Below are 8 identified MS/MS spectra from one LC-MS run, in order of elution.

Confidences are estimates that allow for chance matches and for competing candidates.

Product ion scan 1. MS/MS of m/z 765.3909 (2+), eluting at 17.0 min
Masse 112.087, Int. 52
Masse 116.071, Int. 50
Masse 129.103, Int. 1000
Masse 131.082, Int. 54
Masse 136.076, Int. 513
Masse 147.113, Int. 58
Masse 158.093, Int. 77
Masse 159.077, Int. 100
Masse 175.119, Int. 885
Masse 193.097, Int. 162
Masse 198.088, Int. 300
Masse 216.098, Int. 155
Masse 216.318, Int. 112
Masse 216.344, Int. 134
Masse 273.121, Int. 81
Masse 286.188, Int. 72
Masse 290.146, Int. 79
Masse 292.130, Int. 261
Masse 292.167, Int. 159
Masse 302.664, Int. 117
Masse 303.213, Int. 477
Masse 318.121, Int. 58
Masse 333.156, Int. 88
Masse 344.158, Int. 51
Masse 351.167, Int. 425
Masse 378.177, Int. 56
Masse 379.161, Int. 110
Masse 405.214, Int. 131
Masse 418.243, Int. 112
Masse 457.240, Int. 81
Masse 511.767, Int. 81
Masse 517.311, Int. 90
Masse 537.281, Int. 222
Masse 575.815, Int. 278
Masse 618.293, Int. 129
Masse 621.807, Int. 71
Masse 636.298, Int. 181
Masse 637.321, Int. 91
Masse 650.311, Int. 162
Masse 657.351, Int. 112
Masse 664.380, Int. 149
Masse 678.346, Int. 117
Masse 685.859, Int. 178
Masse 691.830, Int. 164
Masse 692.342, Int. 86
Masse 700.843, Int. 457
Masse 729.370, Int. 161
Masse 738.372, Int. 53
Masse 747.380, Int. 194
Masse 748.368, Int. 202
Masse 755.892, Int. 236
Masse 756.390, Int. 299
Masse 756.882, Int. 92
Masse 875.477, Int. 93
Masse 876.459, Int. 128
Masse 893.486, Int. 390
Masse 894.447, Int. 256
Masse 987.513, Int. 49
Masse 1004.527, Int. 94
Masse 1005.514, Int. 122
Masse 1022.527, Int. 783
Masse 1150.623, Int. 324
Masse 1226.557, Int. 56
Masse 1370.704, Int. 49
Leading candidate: ASGYKEQTFVDRK as its M+1 isotope
Match probability: 99%
PTMs: none | Explained intensity: 63% | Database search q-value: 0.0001 | Source protein: alpha-L-fucosidase (A0A068Y6A2) | Location: 190-202
Fragment annotation:
147.113 → y1
303.213 → y2
418.243 → y3
517.311 → y4
664.380 → y5
893.486 → y7
1022.527 → y8
511.767 → y8++
1150.623 → y9
575.815 → y9++
657.351 → y10++
1370.704 → y11
685.859 → y11++
729.370 → y12++
159.077 → b2
216.098 → b3
379.161 → b4
636.298 → b6
1226.557 → b11
691.830 → b12++
129.103 → y1-H2O
286.188 → y2-NH3
875.477 → y7-H2O
876.459 → y7-NH3
1004.527 → y8-H2O
1005.514 → y8-NH3
198.088 → b3-H2O
618.293 → b6-H2O
131.082 → a2
351.167 → a4
755.892 → prec-H2O++
756.390 → prec-NH3++
292.167 → internal YK
112.087 → R-NH3 immonium
136.076 → Y immonium

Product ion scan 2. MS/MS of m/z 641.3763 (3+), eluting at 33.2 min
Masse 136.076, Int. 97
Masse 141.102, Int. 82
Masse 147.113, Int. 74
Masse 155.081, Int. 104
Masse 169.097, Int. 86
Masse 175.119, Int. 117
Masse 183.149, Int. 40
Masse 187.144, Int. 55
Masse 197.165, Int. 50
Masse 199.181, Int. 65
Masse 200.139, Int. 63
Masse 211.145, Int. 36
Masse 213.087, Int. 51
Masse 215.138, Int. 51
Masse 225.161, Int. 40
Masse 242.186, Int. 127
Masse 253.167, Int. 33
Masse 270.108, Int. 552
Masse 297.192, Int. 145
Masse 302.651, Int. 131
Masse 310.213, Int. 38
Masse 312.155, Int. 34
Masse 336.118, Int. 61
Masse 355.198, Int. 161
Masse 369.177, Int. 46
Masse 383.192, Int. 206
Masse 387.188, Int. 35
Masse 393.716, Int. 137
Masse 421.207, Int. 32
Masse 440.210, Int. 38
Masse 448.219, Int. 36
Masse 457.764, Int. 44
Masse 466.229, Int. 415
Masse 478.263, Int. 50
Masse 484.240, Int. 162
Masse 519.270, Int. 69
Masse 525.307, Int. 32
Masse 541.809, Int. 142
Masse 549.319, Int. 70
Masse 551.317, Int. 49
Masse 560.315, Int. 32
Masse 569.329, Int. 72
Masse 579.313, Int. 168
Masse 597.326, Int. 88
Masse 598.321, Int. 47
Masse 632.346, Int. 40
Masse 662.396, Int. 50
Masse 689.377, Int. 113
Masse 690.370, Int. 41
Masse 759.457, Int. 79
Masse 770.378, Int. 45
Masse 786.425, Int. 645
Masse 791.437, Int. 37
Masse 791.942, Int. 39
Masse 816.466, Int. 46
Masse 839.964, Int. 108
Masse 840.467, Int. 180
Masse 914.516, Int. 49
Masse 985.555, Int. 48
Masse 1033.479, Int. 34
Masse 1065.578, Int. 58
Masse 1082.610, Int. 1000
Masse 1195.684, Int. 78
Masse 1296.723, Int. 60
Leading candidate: LKPGDLTIPAKPGLGTWR as its M+2 isotope
Match probability: 99%
PTMs: none | Explained intensity: 69% | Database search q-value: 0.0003 | Source protein: Enoyl-[acyl-carrier-protein] reductase, mitochondrial (EmuJ_000727100, A0A068Y8Y4) | Location: 101-118
Fragment annotation:
175.119 → y1
519.270 → y4
632.346 → y5
689.377 → y6
786.425 → y7
393.716 → y7++
914.516 → y8
457.764 → y8++
985.555 → y9
1082.610 → y10
541.809 → y10++
1195.684 → y11
1296.723 → y12
791.437 → y15++
839.964 → y16++
560.315 → y16+++
242.186 → b2
1065.578 → y10-NH3
225.161 → b2-NH3
141.102 → internal PA-CO
155.081 → internal PG
169.097 → internal PA
183.149 → internal IP-CO
187.144 → internal LT-CO
200.139 → internal AK
211.145 → internal IP
215.138 → internal LT
270.108 → internal PGD
297.192 → internal PAK
383.192 → internal PGDL
387.188 → internal GDLT
484.240 → internal PGDLT
597.326 → internal PGDLTI
791.942 → y15++ 13C
840.467 → y16++ 13C

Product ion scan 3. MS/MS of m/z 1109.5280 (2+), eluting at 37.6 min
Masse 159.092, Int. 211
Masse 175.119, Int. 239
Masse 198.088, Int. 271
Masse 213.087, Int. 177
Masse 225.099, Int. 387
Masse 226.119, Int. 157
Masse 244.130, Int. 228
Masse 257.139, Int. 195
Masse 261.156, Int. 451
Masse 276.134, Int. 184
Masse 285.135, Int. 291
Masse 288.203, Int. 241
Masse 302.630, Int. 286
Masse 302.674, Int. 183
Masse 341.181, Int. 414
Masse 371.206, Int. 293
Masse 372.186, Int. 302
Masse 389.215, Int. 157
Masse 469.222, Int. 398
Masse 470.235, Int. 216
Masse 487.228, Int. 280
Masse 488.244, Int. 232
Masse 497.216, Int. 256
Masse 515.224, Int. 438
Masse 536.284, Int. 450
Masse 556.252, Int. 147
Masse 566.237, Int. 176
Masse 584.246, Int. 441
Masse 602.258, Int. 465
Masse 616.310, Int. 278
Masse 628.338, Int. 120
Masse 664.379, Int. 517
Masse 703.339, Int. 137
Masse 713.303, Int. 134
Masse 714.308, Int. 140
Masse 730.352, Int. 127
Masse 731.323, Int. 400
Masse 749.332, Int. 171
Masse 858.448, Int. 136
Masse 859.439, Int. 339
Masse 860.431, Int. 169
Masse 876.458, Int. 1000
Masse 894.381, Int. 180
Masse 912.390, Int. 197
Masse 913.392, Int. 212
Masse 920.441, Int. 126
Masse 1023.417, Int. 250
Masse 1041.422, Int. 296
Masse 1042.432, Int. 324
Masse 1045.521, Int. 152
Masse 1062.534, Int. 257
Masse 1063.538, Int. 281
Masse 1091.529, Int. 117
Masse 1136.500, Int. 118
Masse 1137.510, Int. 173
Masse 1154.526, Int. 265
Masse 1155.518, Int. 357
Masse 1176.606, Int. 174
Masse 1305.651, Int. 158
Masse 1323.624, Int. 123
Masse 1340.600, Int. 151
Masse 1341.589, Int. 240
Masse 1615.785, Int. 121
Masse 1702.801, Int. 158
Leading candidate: ETFHSFYELWPDKFQNK as its M+2 isotope
Match probability: 99%
PTMs: none | Explained intensity: 70% | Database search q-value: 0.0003 | Source protein: Alpha-1,4 glucan phosphorylase (EmuJ_000501600, A0A068Y3L6) | Location: 463-479
Fragment annotation:
261.156 → y2
389.215 → y3
536.284 → y4
664.379 → y5
876.458 → y7
1062.534 → y8
515.224 → b4
602.258 → b5
749.332 → b6
912.390 → b7
1041.422 → b8
1154.526 → b9
1340.600 → b10
244.130 → y2-NH3
371.206 → y3-H2O
372.186 → y3-NH3
858.448 → y7-H2O
859.439 → y7-NH3
1045.521 → y8-NH3
213.087 → b2-H2O
497.216 → b4-H2O
584.246 → b5-H2O
731.323 → b6-H2O
894.381 → b7-H2O
1023.417 → b8-H2O
1136.500 → b9-H2O
487.228 → a4
225.099 → internal HS
257.139 → internal FH-CO
276.134 → internal FQ
285.135 → internal FH
341.181 → internal PDK
616.310 → internal PDKFQ
730.352 → internal PDKFQN
159.092 → W immonium
913.392 → b7 13C
1042.432 → b8 13C
1063.538 → y8 13C
1137.510 → b9-H2O 13C

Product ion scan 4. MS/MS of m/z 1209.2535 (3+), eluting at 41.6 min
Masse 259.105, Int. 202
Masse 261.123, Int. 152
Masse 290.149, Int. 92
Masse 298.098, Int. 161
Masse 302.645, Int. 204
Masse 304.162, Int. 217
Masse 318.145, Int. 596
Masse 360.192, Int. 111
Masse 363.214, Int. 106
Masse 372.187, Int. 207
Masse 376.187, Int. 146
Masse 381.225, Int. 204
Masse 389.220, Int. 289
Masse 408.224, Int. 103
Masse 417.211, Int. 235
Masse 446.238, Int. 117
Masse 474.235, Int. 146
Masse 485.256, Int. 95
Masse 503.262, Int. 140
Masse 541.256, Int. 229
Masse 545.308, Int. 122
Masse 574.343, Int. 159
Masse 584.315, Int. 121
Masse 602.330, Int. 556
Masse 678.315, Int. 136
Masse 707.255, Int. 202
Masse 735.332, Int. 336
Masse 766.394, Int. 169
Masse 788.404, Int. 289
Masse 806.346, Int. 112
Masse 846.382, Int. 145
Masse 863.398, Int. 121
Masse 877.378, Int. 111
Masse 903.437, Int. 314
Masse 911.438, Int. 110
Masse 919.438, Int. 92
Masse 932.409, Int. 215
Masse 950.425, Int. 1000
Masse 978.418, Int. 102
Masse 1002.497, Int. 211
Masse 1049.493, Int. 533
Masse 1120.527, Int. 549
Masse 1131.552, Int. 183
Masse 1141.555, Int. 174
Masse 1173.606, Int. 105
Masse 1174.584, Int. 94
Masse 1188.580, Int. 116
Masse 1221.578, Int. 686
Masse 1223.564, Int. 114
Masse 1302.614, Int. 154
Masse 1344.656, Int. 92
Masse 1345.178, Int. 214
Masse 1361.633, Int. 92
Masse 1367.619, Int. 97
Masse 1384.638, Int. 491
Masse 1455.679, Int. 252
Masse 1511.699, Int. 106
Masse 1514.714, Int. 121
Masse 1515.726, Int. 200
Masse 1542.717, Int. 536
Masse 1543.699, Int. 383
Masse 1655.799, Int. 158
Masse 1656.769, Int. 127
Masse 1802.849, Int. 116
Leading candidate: GKGPYVWDVEGNKYLDFLSAYTAVSQGHC(+57.02)HPK as its M+2 isotope
Match probability: 99%
PTMs: carbamidomethylation on C29 | Explained intensity: 71% | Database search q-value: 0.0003 | Source protein: Ornithine aminotransferase (EmuJ_001032200, U6I0U1) | Location: 37-68
Fragment annotation:
381.225 → y3
541.256 → y4
678.315 → y5
735.332 → y6
863.398 → y7
950.425 → y8
1049.493 → y9
1120.527 → y10
1221.578 → y11
1384.638 → y12
1455.679 → y13
1542.717 → y14
1655.799 → y15
1802.849 → y16
1511.699 → y26++
503.262 → b5
602.330 → b6
788.404 → b7
903.437 → b8
1002.497 → b9
1131.552 → b10
1188.580 → b11
1302.614 → b12
911.438 → b16++
363.214 → y3-H2O
846.382 → y7-NH3
932.409 → y8-H2O
1367.619 → y12-NH3
485.256 → b5-H2O
584.315 → b6-H2O
261.123 → internal PY
298.098 → internal HC(+57.02)
318.145 → internal GPY
360.192 → internal PYV
372.187 → internal VSQG
376.187 → internal LDF
417.211 → internal GPYV
446.238 → internal KGPY

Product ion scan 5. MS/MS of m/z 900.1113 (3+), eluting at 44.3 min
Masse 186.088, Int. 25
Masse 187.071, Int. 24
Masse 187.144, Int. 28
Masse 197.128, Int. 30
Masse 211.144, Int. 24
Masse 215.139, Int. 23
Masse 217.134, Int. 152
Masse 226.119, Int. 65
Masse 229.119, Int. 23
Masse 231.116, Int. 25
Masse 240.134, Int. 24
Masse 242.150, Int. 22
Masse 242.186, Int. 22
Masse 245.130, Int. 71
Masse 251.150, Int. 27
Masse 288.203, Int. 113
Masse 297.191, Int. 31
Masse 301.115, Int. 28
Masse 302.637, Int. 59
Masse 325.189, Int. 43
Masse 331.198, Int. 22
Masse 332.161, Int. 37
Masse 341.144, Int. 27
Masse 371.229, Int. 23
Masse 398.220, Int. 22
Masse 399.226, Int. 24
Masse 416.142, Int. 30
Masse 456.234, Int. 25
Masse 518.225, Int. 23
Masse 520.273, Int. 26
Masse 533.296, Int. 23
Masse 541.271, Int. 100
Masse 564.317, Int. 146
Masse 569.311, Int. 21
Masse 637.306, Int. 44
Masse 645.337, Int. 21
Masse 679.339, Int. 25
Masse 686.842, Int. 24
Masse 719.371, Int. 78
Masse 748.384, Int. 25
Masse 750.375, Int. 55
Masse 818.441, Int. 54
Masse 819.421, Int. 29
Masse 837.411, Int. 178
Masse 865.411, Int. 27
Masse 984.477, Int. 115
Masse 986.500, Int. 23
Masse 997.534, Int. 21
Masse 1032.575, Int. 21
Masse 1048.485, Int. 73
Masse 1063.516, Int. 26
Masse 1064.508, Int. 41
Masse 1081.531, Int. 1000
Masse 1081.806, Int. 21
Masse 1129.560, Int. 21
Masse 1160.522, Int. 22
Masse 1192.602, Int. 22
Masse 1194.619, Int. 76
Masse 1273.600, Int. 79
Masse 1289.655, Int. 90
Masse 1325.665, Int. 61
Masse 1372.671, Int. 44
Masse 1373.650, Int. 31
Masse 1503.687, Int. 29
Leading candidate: IKEYVDANDPGAVMIPFSADFELR as its M+1 isotope
Match probability: 99%
PTMs: none | Explained intensity: 74% | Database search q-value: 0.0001 | Source protein: Obg-like ATPase 1 (A0A068Y7Q6) | Location: 264-287
Fragment annotation:
288.203 → y2
564.317 → y4
679.339 → y5
750.375 → y6
837.411 → y7
984.477 → y8
1081.531 → y9
541.271 → y9++
1194.619 → y10
1325.665 → y11
242.186 → b2
371.229 → b3
748.384 → b6
819.421 → b7
1048.485 → b9
1273.600 → b12
637.306 → b12++
1372.671 → b13
686.842 → b13++
1503.687 → b14
1063.516 → y9-H2O
1064.508 → y9-NH3
186.088 → internal AN
187.071 → internal DA
211.144 → internal IP
226.119 → internal PGA
231.116 → internal VM
245.130 → internal MI
301.115 → internal DAN
325.189 → internal PGAV
332.161 → internal PFS
341.144 → internal DPGA
416.142 → internal DAND
518.225 → internal PFSAD
520.273 → internal KEYV
569.311 → internal PGAVMI

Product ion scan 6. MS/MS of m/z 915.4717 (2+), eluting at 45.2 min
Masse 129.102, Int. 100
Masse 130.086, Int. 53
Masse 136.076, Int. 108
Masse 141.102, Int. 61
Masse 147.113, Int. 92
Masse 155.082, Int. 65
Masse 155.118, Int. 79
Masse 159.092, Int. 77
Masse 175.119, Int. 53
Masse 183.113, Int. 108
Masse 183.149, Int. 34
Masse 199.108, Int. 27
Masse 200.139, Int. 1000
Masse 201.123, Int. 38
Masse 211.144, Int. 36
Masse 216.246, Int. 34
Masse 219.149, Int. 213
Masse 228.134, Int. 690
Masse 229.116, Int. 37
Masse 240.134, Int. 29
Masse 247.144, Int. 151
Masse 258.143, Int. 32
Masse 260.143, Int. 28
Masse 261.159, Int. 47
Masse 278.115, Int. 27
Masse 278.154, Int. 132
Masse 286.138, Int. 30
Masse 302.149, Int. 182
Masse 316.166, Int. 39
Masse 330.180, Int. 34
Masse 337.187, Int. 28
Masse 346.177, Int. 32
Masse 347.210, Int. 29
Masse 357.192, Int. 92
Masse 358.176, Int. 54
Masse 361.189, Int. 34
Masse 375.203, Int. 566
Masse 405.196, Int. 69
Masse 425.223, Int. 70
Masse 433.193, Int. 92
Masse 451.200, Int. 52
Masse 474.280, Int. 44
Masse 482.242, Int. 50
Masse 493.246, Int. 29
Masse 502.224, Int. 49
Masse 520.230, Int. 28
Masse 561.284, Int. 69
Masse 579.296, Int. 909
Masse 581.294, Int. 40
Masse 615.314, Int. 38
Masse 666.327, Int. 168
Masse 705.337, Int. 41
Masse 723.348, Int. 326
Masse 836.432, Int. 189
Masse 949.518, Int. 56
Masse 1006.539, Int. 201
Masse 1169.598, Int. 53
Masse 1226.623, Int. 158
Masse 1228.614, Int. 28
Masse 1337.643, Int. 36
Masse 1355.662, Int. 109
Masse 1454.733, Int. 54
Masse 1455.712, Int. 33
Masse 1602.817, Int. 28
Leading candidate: NIFVEGYGLLGSPGFMK as its M+1 isotope
Match probability: 99%
PTMs: none | Explained intensity: 84% | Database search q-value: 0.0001 | Source protein: Aldo keto reductase family 1 member B4 (EmuJ_000156300, A0A087VZT1) | Location: 58-74
Fragment annotation:
147.113 → y1
278.154 → y2
425.223 → y3
482.242 → y4
579.296 → y5
666.327 → y6
723.348 → y7
836.432 → y8
949.518 → y9
1006.539 → y10
1169.598 → y11
1226.623 → y12
1355.662 → y13
1454.733 → y14
228.134 → b2
375.203 → b3
129.102 → y1-H2O
130.086 → y1-NH3
260.143 → y2-H2O
705.337 → y7-H2O
357.192 → b3-H2O
358.176 → b3-NH3
200.139 → a2
347.210 → a3
155.082 → internal PG
201.123 → internal VE-CO
219.149 → internal FV-CO
229.116 → internal VE
240.134 → internal LGS-H2O
247.144 → internal FV
258.143 → internal LGS
261.159 → internal IF
278.115 → internal GYG
286.138 → internal VEG
302.149 → internal PGF
433.193 → internal PGFM
136.076 → Y immonium

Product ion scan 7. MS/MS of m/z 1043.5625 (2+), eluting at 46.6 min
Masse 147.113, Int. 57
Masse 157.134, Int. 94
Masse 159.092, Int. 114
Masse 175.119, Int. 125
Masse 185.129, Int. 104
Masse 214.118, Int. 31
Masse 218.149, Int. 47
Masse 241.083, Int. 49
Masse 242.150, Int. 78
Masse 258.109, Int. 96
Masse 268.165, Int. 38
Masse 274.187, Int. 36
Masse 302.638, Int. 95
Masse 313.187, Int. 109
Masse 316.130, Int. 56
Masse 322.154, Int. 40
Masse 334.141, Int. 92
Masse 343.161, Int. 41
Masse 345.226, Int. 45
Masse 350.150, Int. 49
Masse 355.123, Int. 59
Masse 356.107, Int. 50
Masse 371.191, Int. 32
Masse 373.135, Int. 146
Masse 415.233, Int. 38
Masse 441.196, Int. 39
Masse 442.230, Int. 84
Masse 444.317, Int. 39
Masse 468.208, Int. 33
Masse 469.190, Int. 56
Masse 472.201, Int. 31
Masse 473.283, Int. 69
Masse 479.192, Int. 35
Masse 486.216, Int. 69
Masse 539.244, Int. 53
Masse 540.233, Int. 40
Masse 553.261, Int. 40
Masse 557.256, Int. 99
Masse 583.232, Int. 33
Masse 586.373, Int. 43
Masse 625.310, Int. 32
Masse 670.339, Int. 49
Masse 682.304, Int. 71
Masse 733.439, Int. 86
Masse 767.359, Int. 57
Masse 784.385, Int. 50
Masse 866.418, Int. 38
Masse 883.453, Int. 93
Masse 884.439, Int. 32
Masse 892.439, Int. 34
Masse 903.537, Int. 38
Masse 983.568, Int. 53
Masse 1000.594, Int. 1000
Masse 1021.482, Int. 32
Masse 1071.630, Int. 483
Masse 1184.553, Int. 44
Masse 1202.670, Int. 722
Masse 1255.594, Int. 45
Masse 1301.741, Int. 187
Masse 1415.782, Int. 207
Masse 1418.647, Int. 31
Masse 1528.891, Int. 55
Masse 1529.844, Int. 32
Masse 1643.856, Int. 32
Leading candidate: ALQEDLNVMAPGLFIQAVR as its M+1 isotope
Match probability: 99%
PTMs: none | Explained intensity: 77% | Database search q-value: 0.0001 | Source protein: Erlin 1 (EmuJ_000930000, A0A068Y9Z1) | Location: 154-172
Fragment annotation:
175.119 → y1
274.187 → y2
345.226 → y3
473.283 → y4
586.373 → y5
733.439 → y6
903.537 → y8
1000.594 → y9
1071.630 → y10
1202.670 → y11
1301.741 → y12
1415.782 → y13
185.129 → b2
313.187 → b3
442.230 → b4
557.256 → b5
670.339 → b6
784.385 → b7
883.453 → b8
983.568 → y9-NH3
539.244 → b5-H2O
540.233 → b5-NH3
767.359 → b7-NH3
866.418 → b8-NH3
157.134 → a2
214.118 → internal NV
242.150 → internal LQ
258.109 → internal QE
268.165 → internal PGL
343.161 → internal DLN
355.123 → internal QED-H2O
371.191 → internal LQE
373.135 → internal QED
415.233 → internal PGLF
472.201 → internal EDLN
486.216 → internal LQED

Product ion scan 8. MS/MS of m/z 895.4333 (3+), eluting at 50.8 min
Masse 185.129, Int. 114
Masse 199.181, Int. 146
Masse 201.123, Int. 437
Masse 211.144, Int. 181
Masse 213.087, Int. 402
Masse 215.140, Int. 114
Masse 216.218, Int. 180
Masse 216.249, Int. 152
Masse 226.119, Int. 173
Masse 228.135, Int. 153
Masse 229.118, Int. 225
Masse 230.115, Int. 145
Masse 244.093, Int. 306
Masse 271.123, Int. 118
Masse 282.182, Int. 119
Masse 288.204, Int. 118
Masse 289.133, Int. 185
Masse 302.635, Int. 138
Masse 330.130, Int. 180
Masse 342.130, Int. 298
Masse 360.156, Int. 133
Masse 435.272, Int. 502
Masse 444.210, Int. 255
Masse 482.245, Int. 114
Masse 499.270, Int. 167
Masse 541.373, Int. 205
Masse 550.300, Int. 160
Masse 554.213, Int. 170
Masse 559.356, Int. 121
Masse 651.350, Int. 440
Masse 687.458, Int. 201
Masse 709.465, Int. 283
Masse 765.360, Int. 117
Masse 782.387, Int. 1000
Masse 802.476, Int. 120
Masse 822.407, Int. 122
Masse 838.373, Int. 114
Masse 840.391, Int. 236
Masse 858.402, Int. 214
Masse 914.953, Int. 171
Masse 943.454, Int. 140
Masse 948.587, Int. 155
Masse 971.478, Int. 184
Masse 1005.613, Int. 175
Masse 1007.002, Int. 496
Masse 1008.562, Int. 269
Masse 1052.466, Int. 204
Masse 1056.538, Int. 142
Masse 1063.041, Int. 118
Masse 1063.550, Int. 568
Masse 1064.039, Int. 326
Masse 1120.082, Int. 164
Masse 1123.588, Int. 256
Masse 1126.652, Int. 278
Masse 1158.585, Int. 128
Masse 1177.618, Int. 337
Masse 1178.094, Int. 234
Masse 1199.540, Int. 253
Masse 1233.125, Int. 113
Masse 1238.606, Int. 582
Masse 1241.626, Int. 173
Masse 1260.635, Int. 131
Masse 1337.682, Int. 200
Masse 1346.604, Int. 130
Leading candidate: C(+57.02)KPLPDEPDFFVDDIIMTDFLR as its M+1 isotope
Match probability: 99%
PTMs: carbamidomethylation on C1 | Explained intensity: 41% | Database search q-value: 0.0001 | Source protein: Retinaldehyde binding protein (EmuJ_001146700, A0A068YGH9) | Location: 36-57
Fragment annotation:
288.204 → y2
435.272 → y3
550.300 → y4
651.350 → y5
782.387 → y6
1008.562 → y8
1123.588 → y9
1238.606 → y10
1337.682 → y11
289.133 → b2
499.270 → b4
840.391 → b7
1052.466 → b9
1199.540 → b10
1346.604 → b11
838.373 → b14++
765.360 → y6-NH3
271.123 → b2-H2O
482.245 → b4-NH3
330.130 → internal VDD
342.130 → internal PDE
360.156 → internal PDF
554.213 → internal PDEPD

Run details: Organism of origin: Echinococcus multilocularis. Peptides were produced with trypsin as the protease. Fragmented by HCD.